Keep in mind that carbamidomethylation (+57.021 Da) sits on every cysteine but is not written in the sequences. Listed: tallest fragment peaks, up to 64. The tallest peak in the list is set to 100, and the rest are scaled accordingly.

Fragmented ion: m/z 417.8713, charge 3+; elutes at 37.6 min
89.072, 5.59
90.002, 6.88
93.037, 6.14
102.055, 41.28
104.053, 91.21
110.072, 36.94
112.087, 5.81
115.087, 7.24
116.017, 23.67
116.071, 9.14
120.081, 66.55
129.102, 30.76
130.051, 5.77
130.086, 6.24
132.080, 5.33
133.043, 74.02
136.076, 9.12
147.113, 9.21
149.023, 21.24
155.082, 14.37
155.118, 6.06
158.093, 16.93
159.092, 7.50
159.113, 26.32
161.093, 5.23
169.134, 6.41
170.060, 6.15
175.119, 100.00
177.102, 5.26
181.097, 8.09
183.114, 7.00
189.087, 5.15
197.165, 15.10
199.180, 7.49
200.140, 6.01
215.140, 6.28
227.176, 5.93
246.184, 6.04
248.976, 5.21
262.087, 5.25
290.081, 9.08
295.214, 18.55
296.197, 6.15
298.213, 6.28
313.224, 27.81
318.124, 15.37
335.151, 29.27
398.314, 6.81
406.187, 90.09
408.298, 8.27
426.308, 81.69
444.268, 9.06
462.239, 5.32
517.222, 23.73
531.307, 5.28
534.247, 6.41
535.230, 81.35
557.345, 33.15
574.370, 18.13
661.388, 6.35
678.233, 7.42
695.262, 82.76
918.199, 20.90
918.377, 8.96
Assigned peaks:
ion	m/z
y1 +R	175.119
y2 +C	335.151
y3 +A	406.187
y4 +E	535.230
y5 +C	695.262
b2 +KA	200.140
b3 +L	313.224
b4 +L	426.308
b5 +M	557.345
y1-NH3	158.093
y2-NH3	318.124
y4-H2O	517.222
y5-NH3	678.233
b2-NH3	183.114
b3-H2O	295.214
b3-NH3	296.197
b4-H2O	408.298
a4	398.314
internal-LL-CO	199.180
internal-LL	227.176
internal-CE-CO	262.087
internal-CE	290.081
internal-ALL	298.213
immonium E	102.055
immonium M	104.053
immonium R-NH3	112.087
immonium C(cam)	133.043
Sequence: KALLMCEACR - near certain, 99%
PTMs: only the fixed ones; Elemental formula: C50H90N16O15S3; Calculated monoisotopic mass: 1250.5934 Da; Error: -1.0 ppm; Intensity explained: 66%; Cleavages seen: 8 of 9; From protein: Replication factor C subunit 3 (RFC3, P40938); Observed mass: 1250.592 Da

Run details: This one is from Homo sapiens. Sample details: material: cells; genotype: EGFR S1039A; treatment: EGF; extract: EGFR immunoprecipitate; method: AP-MS, Q Exactive. Enzyme: trypsin. Acquired with HCD fragmentation.